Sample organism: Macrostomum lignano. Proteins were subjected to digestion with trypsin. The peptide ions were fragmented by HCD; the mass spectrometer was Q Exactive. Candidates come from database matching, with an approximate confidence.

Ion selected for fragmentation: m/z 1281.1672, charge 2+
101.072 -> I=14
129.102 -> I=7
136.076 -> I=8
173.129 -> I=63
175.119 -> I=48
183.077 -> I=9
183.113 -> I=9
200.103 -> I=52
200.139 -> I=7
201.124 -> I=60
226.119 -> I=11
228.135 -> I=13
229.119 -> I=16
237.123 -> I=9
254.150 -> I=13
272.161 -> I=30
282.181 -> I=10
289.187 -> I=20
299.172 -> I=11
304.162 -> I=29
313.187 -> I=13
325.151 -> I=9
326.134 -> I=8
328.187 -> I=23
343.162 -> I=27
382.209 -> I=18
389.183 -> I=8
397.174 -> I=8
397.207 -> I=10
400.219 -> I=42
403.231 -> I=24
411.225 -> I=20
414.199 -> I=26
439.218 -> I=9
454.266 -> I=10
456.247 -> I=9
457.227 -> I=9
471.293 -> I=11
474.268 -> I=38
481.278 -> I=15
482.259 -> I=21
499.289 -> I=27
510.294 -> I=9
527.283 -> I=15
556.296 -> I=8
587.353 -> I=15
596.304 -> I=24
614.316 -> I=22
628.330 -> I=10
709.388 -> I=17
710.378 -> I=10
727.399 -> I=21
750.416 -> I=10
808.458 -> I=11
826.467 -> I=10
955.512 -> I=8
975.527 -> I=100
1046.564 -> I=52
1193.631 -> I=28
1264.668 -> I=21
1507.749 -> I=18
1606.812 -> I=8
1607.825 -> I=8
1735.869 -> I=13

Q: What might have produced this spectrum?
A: SLAQVDLVEVNEAFAPQYLAVER [99%]

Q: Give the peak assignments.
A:
101.072 → Q immonium
136.076 → Y immonium
173.129 → a2
175.119 → y1
183.113 → b2-H2O
200.103 → internal-AQ
200.139 → internal-QV-CO
201.124 → b2
226.119 → internal-PQ
228.135 → internal-QV
229.119 → internal-DL
254.150 → b3-H2O
272.161 → b3
299.172 → internal-AQV
304.162 → y2
313.187 → internal-LAQ
328.187 → internal-VDL
343.162 → internal-QVD
382.209 → b4-H2O
389.183 → internal-PQY
400.219 → b4
403.231 → y3
414.199 → internal-AQVD
456.247 → internal-QVDL
457.227 → internal-DLVE
471.293 → a5
474.268 → y4
481.278 → b5-H2O
482.259 → b5-NH3
499.289 → b5
587.353 → y5
596.304 → b6-H2O
614.316 → b6
709.388 → b7-H2O
710.378 → b7-NH3
727.399 → b7
750.416 → y6
808.458 → b8-H2O
826.467 → b8
955.512 → b9
975.527 → y8
1046.564 → y9
1193.631 → y10
1264.668 → y11
1507.749 → y13
1606.812 → y14
1607.825 → y14 M+1
1735.869 → y15

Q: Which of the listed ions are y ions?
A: y1, y2, y3, y4, y5, y6, y8, y9, y10, y11, y13, y14 and y15.

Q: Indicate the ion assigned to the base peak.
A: m/z 975.527 is y8: the last 8 residues (PQYLAVER), charge 1+.